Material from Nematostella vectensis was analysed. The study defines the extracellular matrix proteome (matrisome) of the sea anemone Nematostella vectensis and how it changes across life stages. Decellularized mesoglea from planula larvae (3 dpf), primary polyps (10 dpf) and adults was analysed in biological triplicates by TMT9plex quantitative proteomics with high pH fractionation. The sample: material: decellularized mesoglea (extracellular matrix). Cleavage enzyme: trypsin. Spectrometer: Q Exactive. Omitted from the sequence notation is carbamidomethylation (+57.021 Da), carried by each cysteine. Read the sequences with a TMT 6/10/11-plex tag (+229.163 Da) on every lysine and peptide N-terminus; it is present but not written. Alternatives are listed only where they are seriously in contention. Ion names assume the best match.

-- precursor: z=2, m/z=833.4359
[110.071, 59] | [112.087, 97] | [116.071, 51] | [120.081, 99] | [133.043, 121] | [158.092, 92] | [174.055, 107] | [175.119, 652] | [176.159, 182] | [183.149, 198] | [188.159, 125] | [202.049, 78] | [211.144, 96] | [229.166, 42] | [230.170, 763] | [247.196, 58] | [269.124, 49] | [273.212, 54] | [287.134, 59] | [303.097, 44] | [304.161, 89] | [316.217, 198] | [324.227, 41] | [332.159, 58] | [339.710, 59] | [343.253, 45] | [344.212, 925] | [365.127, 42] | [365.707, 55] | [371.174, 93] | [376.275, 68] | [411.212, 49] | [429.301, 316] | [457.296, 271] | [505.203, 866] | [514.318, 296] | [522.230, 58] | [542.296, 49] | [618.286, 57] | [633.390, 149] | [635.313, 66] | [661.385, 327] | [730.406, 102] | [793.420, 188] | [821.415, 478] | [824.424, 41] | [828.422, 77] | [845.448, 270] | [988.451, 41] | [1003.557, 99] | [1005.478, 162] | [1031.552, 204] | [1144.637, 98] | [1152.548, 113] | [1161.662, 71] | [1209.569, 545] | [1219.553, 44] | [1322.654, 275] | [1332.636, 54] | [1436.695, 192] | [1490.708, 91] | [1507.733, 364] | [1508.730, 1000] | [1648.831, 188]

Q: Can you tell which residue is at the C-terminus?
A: Arginine, symbol R.

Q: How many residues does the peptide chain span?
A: The peptide has 11 residues.

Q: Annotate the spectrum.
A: y1 +R (175.119) | y2 +E (304.161) | y3 +W[+31.9898] (522.230) | y4 +L (635.313) | y6 +PI (845.448) | y7 +C (1005.478) | y8 +F (1152.548) | y9 +G (1209.569) | y10 +I (1322.654) | b1 +N (344.212) | b2 +I (457.296) | b3 +G (514.318) | b4 +F (661.385) | b5 +C (821.415) | b7 +PI (1031.552) | b8 +L (1144.637) | y1-17 (158.092) | y2-17 (287.134) | y3-17 (505.203) | y4-17 (618.286) | y6-17 (828.422) | y7-17 (988.451) | a1 (316.217) | a2 (429.301) | a4 (633.390) | a5 (793.420) | a7 (1003.557) | p-18^2+ (824.424) | int. PI-28 (183.149) | int. PI (211.144) | int. PIL (324.227) | int. LW[+31.9898] (332.159) | int. GFC (365.127) | int. CPI (371.174) | int. PILW[+31.9898] (542.296) | immonium R-17 (112.087) | immonium F (120.081) | immonium C(cam) (133.043) | intact tag (230.170)

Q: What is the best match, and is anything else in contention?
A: NIGFCPILW[+31.9898]ER
Reliability: good, 90%